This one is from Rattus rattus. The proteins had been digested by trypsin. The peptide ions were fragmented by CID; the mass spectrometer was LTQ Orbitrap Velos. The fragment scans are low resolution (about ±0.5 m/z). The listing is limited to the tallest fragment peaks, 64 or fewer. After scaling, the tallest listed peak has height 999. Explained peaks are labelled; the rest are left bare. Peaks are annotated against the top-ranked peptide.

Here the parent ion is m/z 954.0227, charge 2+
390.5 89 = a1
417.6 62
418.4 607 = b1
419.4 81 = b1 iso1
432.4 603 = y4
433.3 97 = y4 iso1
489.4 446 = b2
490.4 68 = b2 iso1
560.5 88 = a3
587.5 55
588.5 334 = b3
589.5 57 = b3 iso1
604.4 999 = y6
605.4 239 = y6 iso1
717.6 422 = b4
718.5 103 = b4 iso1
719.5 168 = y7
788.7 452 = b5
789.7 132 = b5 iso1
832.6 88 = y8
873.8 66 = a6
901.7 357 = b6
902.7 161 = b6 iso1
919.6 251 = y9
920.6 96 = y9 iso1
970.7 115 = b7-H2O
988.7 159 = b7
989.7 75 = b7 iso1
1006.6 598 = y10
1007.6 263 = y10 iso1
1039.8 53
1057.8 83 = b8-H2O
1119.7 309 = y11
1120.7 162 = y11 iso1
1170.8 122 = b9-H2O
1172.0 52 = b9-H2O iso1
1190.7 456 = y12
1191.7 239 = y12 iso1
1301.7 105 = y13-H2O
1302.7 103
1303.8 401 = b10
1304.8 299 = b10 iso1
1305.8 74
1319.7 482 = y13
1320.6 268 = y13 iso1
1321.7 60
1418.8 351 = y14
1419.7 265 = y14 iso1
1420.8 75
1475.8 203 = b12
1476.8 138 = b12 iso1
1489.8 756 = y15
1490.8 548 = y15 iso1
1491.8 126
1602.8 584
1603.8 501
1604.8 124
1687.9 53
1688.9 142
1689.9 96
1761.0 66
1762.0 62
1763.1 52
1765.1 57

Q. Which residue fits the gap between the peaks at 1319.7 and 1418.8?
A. It works out to 99.1, which fits valine (V) (residue mass 99.1).

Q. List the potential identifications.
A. [iTRAQ8plex]-LAVEALSSLDGDLSGR [very strong]